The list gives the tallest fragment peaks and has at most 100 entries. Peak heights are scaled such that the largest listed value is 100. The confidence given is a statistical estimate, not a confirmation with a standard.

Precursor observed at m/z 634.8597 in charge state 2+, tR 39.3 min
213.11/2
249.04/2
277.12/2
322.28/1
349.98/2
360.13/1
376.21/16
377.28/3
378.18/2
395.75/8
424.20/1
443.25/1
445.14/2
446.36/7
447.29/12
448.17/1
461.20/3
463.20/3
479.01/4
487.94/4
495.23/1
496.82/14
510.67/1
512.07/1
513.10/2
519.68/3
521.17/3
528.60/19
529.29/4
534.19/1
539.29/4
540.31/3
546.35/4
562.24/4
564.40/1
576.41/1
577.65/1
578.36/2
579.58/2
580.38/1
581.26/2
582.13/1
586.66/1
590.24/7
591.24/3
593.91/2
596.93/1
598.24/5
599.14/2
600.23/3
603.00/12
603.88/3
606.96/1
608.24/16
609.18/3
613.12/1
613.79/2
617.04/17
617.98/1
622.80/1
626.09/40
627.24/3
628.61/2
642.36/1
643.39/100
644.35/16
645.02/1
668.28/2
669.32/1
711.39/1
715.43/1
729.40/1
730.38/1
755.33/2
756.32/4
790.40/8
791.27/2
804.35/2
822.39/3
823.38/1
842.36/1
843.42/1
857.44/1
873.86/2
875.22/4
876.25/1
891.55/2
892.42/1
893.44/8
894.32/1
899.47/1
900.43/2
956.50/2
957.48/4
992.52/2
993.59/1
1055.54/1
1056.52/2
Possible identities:
1. LYTTM(ox)PVAK(tmt) (almost certain)
Elemental formula: C55[13C]4H98N11[15N]O16S | Precursor mass error: -0.0 ppm | Explained intensity: 61% | Bond coverage: 7 of 8 | Protein: Eukaryotic translation initiation factor 3 subunit L (EIF3L, Q9Y262) | Residues: 466-474 | Taxon: Homo sapiens | Neutral mass: 1267.705 Da
Fragment matches: 249.04 = a2 | 376.21 = y1 | 377.28 = y1 isotope | 378.18 = b3 | 395.75 = y5++ | 446.36 = y6++ | 447.29 = y2 | 448.17 = y2 isotope | 461.20 = b4-H2O | 496.82 = y7++ | 529.29 = y3-NH3 | 546.35 = y3 | 598.24 = a5 | 608.24 = b5-H2O | 609.18 = b5-H2O isotope | 626.09 = precursor-H2O++ | 643.39 = y4 | 644.35 = y4 isotope | 790.40 = y5 | 791.27 = y5 isotope | 804.35 = b7-H2O | 822.39 = b7 | 823.38 = b7 isotope | 891.55 = y6 | 892.42 = y6 isotope | 893.44 = b8 | 894.32 = b8 isotope

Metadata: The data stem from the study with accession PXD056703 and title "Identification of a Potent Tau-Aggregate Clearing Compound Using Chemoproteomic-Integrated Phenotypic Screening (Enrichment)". Sample species: Homo sapiens. The sample: strain: SH-SY5Y; material: cell lysate; extract: streptavidin enrichment of probe-labelled proteins. Digest: trypsin. Acquired on Orbitrap Fusion Lumos with CID. Low-resolution MS/MS; allow 0.5 m/z on fragment masses.